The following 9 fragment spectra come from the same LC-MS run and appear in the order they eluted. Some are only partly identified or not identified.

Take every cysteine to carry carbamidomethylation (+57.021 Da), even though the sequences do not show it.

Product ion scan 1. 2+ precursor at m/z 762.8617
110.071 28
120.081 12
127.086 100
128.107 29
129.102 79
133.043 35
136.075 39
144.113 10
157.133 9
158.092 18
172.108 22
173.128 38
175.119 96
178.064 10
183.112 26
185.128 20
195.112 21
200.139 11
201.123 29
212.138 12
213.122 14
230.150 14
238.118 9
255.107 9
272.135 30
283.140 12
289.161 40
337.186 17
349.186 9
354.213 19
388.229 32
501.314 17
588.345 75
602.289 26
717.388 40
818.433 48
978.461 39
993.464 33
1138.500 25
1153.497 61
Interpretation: VGTKCCTLPESNR with an M+3 precursor, 0.35
Matched peaks:
a2 129.102
immonium C(cam) 133.043
y1-NH3 158.092
y1 175.119
a3 230.150
y2-NH3 272.135
y2 289.161
y6-H2O^2 349.186
y5 602.289

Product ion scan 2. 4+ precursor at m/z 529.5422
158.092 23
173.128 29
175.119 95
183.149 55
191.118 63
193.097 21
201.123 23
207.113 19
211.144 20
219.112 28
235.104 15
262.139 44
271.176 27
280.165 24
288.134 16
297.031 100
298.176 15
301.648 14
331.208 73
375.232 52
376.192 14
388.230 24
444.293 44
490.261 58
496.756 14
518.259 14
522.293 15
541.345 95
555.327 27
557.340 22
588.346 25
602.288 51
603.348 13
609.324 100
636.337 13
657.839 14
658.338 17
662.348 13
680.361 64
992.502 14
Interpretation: not identified

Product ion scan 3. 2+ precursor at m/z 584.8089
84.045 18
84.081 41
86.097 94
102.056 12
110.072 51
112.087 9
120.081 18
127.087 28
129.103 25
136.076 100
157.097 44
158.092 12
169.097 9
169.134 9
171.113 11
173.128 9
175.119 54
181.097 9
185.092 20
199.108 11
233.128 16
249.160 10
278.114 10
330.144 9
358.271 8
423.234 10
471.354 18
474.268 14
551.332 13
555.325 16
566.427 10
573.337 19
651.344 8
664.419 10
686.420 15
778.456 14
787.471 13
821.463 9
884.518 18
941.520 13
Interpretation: unassigned

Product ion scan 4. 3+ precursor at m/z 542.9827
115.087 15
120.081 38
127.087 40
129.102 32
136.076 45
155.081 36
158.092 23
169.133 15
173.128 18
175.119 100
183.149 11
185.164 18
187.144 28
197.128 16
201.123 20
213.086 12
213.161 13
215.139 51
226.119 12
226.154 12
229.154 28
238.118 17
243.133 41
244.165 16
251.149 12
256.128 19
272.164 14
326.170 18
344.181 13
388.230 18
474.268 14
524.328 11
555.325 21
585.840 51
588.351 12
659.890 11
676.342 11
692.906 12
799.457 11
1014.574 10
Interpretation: LQ[Deamidated]TLPGTVFQPLRR, 0.80
Matched peaks:
immonium F 120.081
int. PG-CO 127.087
int. PG 155.081
y1-NH3 158.092
int. TV-CO 173.128
y1 175.119
int. TV 201.123
a2 215.139
int. QP 226.119
int. PGT-H2O 238.118
b2 243.133
int. PGT 256.128
b3-H2O 326.170
b3 344.181
y4-NH3 524.328
y10^2 585.840
y12^2 692.906
y6-NH3 799.457

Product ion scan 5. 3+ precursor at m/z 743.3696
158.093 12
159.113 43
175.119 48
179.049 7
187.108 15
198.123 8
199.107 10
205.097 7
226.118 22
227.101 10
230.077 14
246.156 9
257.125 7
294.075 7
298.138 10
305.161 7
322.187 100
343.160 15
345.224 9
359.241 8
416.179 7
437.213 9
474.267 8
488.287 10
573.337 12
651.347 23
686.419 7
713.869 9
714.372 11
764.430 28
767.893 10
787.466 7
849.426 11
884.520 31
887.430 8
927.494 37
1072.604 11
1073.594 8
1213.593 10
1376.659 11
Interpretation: SVNDLYVQQQFPVRDDFR with an M+2 precursor, 0.90
Protein match: Heparin cofactor 2 (SERPIND1, A0A6J0B1D2)
Residues the ladder does not order: S1-V2, N3-D4, V7-D15
Matched peaks:
y1-NH3 158.093
a2 159.113
y1 175.119
b2 187.108
int. ND 230.077
int. QQ 257.125
y2-NH3 305.161
y2 322.187
int. NDL 343.160
b4 416.179
y3 437.213
y12^2 767.893
y13^2 849.426
y7-NH3 887.430

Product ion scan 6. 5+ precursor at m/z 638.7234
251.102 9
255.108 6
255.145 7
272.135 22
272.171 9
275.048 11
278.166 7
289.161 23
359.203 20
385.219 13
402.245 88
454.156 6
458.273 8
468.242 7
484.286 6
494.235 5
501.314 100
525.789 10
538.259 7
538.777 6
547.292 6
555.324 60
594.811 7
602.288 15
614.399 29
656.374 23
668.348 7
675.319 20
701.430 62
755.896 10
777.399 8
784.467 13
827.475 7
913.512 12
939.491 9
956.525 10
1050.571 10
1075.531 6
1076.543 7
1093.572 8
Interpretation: MSCAEDYLSLVLN[Deamidated]RLCVLHEKTPVSPR with an M+1 precursor, 0.85
Protein match: Albumin (ALB, A0A6I9IHM8)
Residues the ladder does not order: M1-L18, P26-R27
Matched peaks:
y2-NH3 255.145
y2 272.171
y5^2 278.166
y3 359.203
int. LN[Deamidated]R 385.219
y4 458.273
int. VLN[Deamidated]R 484.286
y9^2 525.789
y5 555.324
y6 656.374
y7 784.467
y8 913.512
y9 1050.571

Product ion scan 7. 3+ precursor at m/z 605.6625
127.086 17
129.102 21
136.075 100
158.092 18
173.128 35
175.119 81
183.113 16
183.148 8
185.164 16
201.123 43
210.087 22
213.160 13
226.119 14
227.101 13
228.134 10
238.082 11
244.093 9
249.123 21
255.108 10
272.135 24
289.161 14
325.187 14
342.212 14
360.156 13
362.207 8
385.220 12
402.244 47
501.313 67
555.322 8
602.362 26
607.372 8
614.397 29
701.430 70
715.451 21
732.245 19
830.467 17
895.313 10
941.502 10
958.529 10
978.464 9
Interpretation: K[Carbamyl]AVPFDGVQDLSVQIR, 0.25; or [Carbamyl]-KAVPFDGVQDLSVQIR, 0.10
The peaks do not settle the modification site.
Matched peaks under the best match:
y1-NH3 158.092
y1 175.119
b2-NH3 226.119
b3-NH3 325.187
b3 342.212
int. PFD 360.156
y5 602.362
y6 715.451
y7 830.467
y8-NH3 941.502
y8 958.529

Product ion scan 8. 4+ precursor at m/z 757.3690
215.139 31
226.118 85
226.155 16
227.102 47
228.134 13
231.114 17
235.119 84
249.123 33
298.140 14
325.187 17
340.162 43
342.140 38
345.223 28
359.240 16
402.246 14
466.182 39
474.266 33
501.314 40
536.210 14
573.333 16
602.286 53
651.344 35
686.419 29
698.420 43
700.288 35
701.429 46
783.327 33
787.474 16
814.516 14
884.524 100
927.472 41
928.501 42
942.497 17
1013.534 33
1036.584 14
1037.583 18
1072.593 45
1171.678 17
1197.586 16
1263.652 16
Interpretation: DDPHACYATVFDKLQHLADEPQNLVK with an M+2 precursor, 0.60
Matched peaks:
b5 536.210
y6 698.420
y8 942.497
y9 1013.534
y11 1263.652

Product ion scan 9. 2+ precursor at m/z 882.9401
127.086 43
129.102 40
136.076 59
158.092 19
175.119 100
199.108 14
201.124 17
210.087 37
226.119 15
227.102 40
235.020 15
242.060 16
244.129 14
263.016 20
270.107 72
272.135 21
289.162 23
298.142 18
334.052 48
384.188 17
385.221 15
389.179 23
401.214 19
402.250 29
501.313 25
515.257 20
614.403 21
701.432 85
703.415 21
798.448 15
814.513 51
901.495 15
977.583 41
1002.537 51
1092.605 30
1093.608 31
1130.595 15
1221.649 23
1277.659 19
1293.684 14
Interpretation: FAPGDFQGFALVNPQ[Deamidated]R, 0.90
Protein match: Basement membrane-specific heparan sulfate proteoglycan core protein isoform X1 (HSPG2, A0ABM5EDP3)
Residues the ladder does not order: F1-D5, G8-F9, A10-V12, P14-Q15
Matched peaks:
y1-NH3 158.092
y1 175.119
int. APG 226.119
int. PGD 270.107
y3-NH3 384.188
y3 401.214
y4 515.257
y7 798.448
y9 1002.537
y10 1130.595
y11 1277.659

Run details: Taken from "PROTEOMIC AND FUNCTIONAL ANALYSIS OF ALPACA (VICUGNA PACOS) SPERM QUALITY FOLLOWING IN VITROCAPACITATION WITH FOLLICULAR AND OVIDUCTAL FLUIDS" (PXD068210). Species of origin: Vicugna pacos. Conditions of this sample: material: follicular fluid; time: preovulatory (7-9 mm follicles). Digestion of the proteins employed trypsin. MS instrument: Q Exactive | fragmentation: HCD.